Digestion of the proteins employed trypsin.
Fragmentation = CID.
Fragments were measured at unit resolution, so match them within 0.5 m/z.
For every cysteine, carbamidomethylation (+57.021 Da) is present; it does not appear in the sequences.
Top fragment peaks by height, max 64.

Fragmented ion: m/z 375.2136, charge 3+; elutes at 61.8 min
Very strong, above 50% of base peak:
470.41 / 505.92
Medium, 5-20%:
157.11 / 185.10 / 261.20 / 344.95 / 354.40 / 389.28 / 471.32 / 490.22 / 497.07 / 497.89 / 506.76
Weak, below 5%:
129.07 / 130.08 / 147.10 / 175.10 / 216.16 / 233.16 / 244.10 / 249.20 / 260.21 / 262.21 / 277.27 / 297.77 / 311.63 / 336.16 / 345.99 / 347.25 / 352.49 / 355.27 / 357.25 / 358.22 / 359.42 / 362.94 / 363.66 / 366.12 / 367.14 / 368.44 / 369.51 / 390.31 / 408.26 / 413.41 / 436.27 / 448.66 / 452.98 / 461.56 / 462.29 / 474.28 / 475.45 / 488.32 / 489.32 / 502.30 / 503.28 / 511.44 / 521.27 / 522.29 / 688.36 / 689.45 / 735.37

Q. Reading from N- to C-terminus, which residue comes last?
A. Lysine (K)

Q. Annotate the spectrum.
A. 505.92 -> y8++; 470.41 -> y7++; 185.10 -> b2; 389.28 -> y3; 157.11 -> a2; 344.95 -> y5++; 502.30 -> y4; 489.32 -> b8++; 688.36 -> y5; 413.41 -> y6++; 147.10 -> y1; 689.45 -> y5 isotope; 390.31 -> y3 isotope; 503.28 -> y4 isotope

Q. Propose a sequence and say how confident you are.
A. LANHWLLEK
Confidence in the match: 99%

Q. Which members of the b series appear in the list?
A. b2 and b8.

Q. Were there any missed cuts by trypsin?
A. No missed cleavages.